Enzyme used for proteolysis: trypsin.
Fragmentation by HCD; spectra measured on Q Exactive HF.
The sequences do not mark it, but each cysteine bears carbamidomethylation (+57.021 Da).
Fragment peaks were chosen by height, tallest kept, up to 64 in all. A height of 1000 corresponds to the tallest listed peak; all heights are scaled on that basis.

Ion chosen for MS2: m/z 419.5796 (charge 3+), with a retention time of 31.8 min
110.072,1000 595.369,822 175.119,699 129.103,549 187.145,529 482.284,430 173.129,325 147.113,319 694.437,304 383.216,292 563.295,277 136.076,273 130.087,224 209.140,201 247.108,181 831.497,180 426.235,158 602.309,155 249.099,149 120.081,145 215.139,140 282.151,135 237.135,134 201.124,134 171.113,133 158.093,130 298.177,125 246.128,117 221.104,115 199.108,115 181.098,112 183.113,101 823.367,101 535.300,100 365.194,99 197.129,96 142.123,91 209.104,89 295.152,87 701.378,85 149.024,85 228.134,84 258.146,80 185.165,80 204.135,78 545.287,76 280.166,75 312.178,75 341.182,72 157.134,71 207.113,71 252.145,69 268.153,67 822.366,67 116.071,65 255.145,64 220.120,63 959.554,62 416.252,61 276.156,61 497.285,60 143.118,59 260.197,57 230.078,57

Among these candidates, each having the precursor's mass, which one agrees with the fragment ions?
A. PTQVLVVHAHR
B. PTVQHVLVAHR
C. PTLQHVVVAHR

B: PTVQHVLVAHR. The number of matched b and y ions is 7 for A, 14 for B and 5 for C.

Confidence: 0.99
Peak labels: 175.119 -> y1 | 312.178 -> y2 | 383.216 -> y3 | 482.284 -> y4 | 595.369 -> y5 | 694.437 -> y6 | 831.497 -> y7 | 416.252 -> y7^2 | 959.554 -> y8 | 199.108 -> b2 | 298.177 -> b3 | 426.235 -> b4 | 563.295 -> b5 | 282.151 -> b5^2 | 158.093 -> y1-NH3 | 295.152 -> y2-NH3 | 181.098 -> b2-H2O | 280.166 -> b3-H2O | 545.287 -> b5-H2O | 171.113 -> a2 | 535.300 -> a5 | 173.129 -> int. TV-CO | 183.113 -> int. TV-H2O | 201.124 -> int. TV | 209.104 -> int. AH | 209.140 -> int. HV-CO | 228.134 -> int. VQ | 237.135 -> int. HV | 365.194 -> int. VQH | 110.072 -> imm H